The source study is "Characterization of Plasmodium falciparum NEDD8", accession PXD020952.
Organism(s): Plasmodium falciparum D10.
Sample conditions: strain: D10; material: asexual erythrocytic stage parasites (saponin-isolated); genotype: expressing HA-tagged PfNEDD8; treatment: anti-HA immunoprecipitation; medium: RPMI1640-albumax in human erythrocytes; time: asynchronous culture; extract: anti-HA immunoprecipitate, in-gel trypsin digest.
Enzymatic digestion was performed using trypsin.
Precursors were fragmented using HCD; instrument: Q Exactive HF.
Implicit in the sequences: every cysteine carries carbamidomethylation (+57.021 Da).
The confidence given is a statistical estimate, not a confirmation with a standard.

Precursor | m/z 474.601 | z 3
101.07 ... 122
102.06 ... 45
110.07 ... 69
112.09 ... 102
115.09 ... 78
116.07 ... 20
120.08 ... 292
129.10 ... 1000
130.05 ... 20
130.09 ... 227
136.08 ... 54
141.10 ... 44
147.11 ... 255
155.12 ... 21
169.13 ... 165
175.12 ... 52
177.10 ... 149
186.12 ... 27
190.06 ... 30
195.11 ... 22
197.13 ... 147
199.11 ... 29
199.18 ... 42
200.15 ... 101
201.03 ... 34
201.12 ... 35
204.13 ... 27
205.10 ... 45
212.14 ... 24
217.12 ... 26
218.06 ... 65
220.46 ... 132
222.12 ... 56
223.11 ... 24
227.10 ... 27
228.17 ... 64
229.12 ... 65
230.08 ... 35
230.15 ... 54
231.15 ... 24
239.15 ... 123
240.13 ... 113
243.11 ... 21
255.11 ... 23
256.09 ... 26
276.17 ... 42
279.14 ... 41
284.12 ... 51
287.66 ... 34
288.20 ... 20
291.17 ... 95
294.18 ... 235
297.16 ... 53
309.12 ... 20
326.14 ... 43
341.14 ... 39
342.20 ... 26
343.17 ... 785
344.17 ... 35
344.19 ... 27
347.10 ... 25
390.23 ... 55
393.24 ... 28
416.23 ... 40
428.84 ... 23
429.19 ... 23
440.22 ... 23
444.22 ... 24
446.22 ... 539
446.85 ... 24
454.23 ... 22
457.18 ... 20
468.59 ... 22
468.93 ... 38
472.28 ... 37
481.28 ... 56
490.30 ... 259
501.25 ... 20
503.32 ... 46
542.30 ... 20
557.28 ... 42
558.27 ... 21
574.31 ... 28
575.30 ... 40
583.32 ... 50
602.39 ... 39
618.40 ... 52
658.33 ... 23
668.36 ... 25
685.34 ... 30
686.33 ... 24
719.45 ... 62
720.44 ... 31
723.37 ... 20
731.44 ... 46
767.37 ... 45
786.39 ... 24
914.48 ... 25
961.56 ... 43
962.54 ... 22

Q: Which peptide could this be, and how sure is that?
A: QKGFGGQTKPVFK, probability 99%

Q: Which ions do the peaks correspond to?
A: 129.10 -> y1-H2O; 343.17 -> b7-H2O++; 120.08 -> b2-H2O++; 490.30 -> y4; 147.11 -> y1; 294.18 -> y2; 130.09 -> y1-NH3; 177.10 -> int. GF-CO; 197.13 -> y3++; 239.15 -> b2-H2O; 101.07 -> a1; 240.13 -> b2-NH3; 719.45 -> y6; 481.28 -> y9++; 222.12 -> b4-H2O++; 230.15 -> int. TK; 297.16 -> b3-NH3; 618.40 -> y5; 583.32 -> y11++; 205.10 -> int. GF; 276.17 -> y2-H2O; 557.28 -> b6-H2O; 279.14 -> b6-H2O++; 575.30 -> b6; 468.93 -> precursor-NH3+++; 685.34 -> b7-H2O; 186.12 -> int. KG; 914.48 -> b9-H2O; 444.22 -> b4-NH3; 686.33 -> b7-NH3; 786.39 -> b8-H2O; 212.14 -> int. TK-H2O; 468.59 -> precursor-H2O+++; 243.11 -> int. GGQ; 558.27 -> b6-NH3; 501.25 -> b5-NH3